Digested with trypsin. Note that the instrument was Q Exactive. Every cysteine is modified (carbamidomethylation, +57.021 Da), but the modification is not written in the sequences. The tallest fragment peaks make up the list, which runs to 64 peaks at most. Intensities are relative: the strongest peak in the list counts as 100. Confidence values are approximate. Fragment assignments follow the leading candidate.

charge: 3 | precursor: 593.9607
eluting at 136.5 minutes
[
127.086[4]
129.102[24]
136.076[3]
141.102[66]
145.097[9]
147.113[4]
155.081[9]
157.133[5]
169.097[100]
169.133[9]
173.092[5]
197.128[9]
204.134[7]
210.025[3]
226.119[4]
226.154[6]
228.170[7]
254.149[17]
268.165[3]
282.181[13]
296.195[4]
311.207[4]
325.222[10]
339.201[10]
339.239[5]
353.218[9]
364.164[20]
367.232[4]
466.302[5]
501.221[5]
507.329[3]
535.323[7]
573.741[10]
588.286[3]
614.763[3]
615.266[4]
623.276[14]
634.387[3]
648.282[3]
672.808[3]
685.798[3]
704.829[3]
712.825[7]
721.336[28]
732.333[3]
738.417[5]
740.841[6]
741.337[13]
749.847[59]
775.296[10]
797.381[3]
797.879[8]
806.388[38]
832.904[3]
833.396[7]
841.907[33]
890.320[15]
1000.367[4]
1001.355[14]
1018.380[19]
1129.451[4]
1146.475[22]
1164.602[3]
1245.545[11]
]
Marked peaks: y1 +K (147.11), y2 +G (204.13), y3 +C (364.16), y4 +H (501.22), y5 +N (615.27), y6 +C (775.30), y7 +D (890.32), y8 +Q (1018.38), y9 +K (1146.48), y9++ (573.74), y10 +V (1245.55), y10++ (623.28), y11++ +V (672.81), y12++ +P (721.34), y13++ +G (749.85), y14++ +I (806.39), y15++ +A (841.91), b2 +PA (169.10), b3 +I (282.18), b4 +G (339.20), b6 +PV (535.32), b7 +V (634.39), y1-H2O (129.10), y8-H2O (1000.37), y8-NH3 (1001.36), y9-NH3 (1129.45), y10-NH3++ (614.76), y12-NH3++ (712.83), y13-H2O++ (740.84), y13-NH3++ (741.34), y14-H2O++ (797.38), y14-NH3++ (797.88), y15-H2O++ (832.90), y15-NH3++ (833.40), a2 (141.10), a4 (311.21), a6 (507.33), precursor-NH3+++ (588.29), internal GP-CO (127.09), internal GP (155.08), internal PV-CO (169.13), internal PV (197.13), internal VK (228.17), internal GPV (254.15), internal IGP (268.17), internal PVV (296.20), internal GPVV (353.22), internal IGPV (367.23)
Top hit: PAIGPVVKQDCNHCGK (confident, 99%)
Modified residues: only the fixed ones | Chemical formula: C74H122N24O23S2 | Theoretical neutral mass: 1778.8556 Da | Matched intensity: 90% | Precursor neutral mass: 1778.860 Da | Order taken from the database: none